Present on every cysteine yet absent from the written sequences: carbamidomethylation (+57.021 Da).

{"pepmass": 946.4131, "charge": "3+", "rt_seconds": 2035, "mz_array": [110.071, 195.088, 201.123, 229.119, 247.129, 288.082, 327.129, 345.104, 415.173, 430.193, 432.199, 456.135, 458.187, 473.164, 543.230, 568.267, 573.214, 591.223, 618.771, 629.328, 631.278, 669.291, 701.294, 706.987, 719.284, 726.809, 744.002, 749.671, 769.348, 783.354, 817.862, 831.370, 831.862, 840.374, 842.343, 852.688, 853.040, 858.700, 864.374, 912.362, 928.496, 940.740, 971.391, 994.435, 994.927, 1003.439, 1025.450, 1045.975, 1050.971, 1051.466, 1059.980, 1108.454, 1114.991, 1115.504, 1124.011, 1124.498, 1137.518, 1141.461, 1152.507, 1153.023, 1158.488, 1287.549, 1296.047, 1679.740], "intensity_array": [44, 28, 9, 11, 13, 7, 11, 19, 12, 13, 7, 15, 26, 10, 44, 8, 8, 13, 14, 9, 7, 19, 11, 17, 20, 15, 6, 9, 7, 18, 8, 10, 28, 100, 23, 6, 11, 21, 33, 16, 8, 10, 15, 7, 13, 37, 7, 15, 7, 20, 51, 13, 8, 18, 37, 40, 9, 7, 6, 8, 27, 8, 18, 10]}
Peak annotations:
  840.374 b15²⁺
  1059.980 b19²⁺
  110.071 imm. H
  543.230 b5
  1003.439 b18²⁺
  1124.011 b20²⁺
  831.862 b15-NH3²⁺
  195.088 b2
  1158.488 y11
  842.343 b8
  719.284 y7
  1051.466 b19-NH3²⁺
  669.291 b12²⁺
  345.104 internal GGDD
  783.354 b14²⁺
  1296.047 b24²⁺
  1115.504 b20-NH3²⁺
  971.391 b9
  726.809 b13²⁺
  618.771 b11²⁺
  994.927 b18-NH3²⁺
  247.129 y2
  591.223 y6
  1108.454 b10
  415.173 b4
  229.119 y2-H2O
  327.129 internal NPD
  940.740 prec-NH3³⁺
  1679.740 b15
  831.370 b15-H2O²⁺
  1114.991 b20-H2O²⁺
  1287.549 b24-NH3²⁺
  573.214 y6-H2O
  1141.461 y11-NH3
  288.082 internal GDD
  1050.971 b19-H2O²⁺
  994.435 b18-H2O²⁺
  1152.507 b21²⁺
Proposed peptide: HGGYQPSDEHKTDLNPDNLQGGDDLD (0.99)
Chemical formula: C117H173N35O48
Matched intensity: 70%
Source protein: Creatine kinase B-type (Ckb, Q04447)
Position in protein: 97-122
Protein's organism: Mus musculus
Observed mass: 2836.217 Da
Cleavage: one end was not made by the enzyme
Order not fixed by the main ion series: H1-G2, G3-Y4, P6-D8, P16-N18, G22-D24, L25-D26

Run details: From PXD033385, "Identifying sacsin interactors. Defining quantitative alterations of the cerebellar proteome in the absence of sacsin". The study covers Homo sapiens and Mus musculus. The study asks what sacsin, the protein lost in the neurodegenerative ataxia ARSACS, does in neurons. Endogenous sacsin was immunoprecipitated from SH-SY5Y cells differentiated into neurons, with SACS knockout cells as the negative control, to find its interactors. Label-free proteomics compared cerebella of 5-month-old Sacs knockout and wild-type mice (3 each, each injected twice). Conditions of this sample: strain: C57BL/6; material: cerebellum; genotype: Sacs knockout; extract: whole tissue lysate (8 M urea); method: Orbitrap Exploris 480. Protein cleavage by trypsin. Fragmentation type: HCD.